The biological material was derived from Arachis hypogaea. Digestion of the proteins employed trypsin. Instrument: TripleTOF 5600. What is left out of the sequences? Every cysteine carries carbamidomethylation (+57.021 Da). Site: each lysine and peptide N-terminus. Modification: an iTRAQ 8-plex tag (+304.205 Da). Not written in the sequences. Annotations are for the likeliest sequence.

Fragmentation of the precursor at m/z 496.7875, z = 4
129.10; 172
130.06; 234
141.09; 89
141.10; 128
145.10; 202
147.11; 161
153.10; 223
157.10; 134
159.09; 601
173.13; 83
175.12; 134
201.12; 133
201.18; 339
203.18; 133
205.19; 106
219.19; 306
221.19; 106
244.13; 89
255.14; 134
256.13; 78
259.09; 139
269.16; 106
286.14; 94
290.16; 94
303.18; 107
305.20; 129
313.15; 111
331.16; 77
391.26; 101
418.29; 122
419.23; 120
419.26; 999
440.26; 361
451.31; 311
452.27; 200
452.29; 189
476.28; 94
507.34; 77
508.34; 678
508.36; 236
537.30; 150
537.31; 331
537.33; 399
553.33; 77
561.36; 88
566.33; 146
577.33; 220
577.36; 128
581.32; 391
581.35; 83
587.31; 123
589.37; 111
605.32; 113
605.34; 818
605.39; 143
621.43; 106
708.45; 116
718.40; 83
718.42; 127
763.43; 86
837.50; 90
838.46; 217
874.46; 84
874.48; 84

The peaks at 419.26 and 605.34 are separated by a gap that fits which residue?
gap=186.08; residue=tryptophan (W); residue mass=186.08

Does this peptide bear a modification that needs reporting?
None to report.

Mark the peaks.
451.31 y1 +K, 508.34 y2 +G, 621.43 y3 +I, 708.45 y4 +S, 837.50 y5 +E, 419.26 b1 +N, 605.34 b2 +W, 718.42 b3 +I, 581.35 y9-H2O 2+, 874.48 b5-H2O, 391.26 a1, 577.33 a2, 331.16 internal-SSVG

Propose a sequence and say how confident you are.
NWISSVGVESIGK
ID confidence: high

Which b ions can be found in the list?
b1, b2 and b3.